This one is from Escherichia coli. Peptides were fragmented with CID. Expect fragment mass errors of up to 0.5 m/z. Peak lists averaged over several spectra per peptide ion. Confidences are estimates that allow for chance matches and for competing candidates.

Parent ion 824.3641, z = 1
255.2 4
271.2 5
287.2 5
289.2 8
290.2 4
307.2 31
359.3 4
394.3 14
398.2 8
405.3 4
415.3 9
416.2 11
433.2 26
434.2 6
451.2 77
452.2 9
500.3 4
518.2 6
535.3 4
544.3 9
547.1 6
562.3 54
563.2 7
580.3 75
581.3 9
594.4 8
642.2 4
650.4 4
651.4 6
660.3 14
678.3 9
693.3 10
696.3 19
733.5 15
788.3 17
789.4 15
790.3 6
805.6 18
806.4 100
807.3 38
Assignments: 307.2 y2 +C(+57.02)K; 394.3 y3 +S; 451.2 y4 +G; 580.3 y5 +E; 693.3 y6 +I; 678.3 b6; 289.2 y2-H2O; 433.2 y4-H2O; 562.3 y5-H2O; 500.3 b5-H2O; 660.3 b6-H2O; 806.4 precursor-H2O; 434.2 y4-H2O+i; 452.2 y4+i; 563.2 y5-H2O+i; 581.3 y5+i
Top hit: MIEGSC(+57.02)K
P(correct): 99%
Alternatives: n/a
Modified residues: carbamidomethylation on C6; Elemental formula: C32H57N9O12S2; Calculated monoisotopic mass: 823.3568 Da; Intensity explained: 67%; Protein match: Formate acetyltransferase 1 (pflB, P09373); Residues: 118-124; Species: Escherichia coli